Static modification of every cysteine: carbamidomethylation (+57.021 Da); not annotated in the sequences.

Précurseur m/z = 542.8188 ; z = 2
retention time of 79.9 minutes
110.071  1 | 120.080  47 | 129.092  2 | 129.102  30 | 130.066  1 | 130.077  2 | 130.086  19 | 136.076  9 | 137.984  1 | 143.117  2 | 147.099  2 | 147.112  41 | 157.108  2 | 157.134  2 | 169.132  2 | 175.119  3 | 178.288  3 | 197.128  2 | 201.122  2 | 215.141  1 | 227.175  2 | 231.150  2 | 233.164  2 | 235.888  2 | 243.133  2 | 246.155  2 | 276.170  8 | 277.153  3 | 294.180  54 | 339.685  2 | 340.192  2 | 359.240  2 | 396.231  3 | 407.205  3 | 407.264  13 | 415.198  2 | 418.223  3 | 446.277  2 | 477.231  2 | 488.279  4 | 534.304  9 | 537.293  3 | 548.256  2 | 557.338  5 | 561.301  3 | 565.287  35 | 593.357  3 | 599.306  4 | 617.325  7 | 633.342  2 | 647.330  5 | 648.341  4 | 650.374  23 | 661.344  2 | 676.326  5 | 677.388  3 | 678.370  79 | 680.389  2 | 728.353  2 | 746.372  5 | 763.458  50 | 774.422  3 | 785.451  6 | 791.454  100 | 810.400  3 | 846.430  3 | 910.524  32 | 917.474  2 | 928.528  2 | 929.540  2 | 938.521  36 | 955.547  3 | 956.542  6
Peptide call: RGFGFILFK (confidence 99%)
Modifications: none | Error: +0.1 ppm | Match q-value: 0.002 | Protein: Heterogeneous nuclear ribonucleoprotein A/B (HNRNPAB, Q99729) | Protein's organism: Homo sapiens | Neutral mass: 1083.623 Da | Termini: one end was not made by the enzyme | Order not fixed by the main ion series: G2-G4
Labelled peaks: 120.080: Imm-F, 129.102: y1-H2O, 130.086: y1-NH3, 147.112: y1, 227.175: int(IL), 276.170: y2-H2O, 277.153: y2-NH3, 294.180: y2, 339.685: b6^2+, 396.231: b7^2+, 407.264: y3, 418.223: b4, 534.304: precursor-NH3^2+, 537.293: a5, 548.256: b5-NH3, 565.287: b5, 650.374: a6, 661.344: b6-NH3, 678.370: b6, 763.458: a7, 774.422: b7-NH3, 791.454: b7, 910.524: a8, 928.528: y8, 938.521: b8

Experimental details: Derived from Homo sapiens. Sample conditions: strain: IM-9; material: cells; genotype: overexpression of HA-PTTG1; treatment: anti-HA immunoprecipitation (bait HA-PTTG1); extract: anti-HA agarose immunoprecipitate, SDS-PAGE gel bands. enzyme=trypsin. The measurements used LTQ Orbitrap as the mass spectrometer and HCD for fragmentation.